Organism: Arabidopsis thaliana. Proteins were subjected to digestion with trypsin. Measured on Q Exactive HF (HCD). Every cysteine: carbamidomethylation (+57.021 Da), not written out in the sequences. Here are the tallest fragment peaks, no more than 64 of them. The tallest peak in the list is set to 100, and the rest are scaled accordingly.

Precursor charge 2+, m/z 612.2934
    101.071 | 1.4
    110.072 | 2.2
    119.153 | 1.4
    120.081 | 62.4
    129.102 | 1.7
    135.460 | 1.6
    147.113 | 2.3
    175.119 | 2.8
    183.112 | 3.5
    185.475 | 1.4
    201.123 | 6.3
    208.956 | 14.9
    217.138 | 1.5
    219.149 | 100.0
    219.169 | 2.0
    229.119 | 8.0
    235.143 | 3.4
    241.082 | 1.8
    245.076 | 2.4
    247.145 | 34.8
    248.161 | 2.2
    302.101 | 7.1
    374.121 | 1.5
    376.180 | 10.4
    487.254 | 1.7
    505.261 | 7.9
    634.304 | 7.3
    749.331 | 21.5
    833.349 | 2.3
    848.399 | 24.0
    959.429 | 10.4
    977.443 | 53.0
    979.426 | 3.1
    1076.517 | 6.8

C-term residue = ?
K, lysine.

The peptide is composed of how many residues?
It has 10 residues.

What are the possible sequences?
FVEVDEEQTK (99%)

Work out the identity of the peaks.
a2 (219.149), Imm-F (120.081), y8 (977.443), b2 (247.145), y7 (848.399), y6 (749.331), y8-H2O (959.429), int. VE (229.119), y4 (505.261), y5 (634.304), y9 (1076.517), int. VE-CO (201.123), int. DE (245.076), y1 (147.113), y2 (248.161), y4-H2O (487.254), y1-H2O (129.102), int. DEE (374.121), Imm-Q (101.071)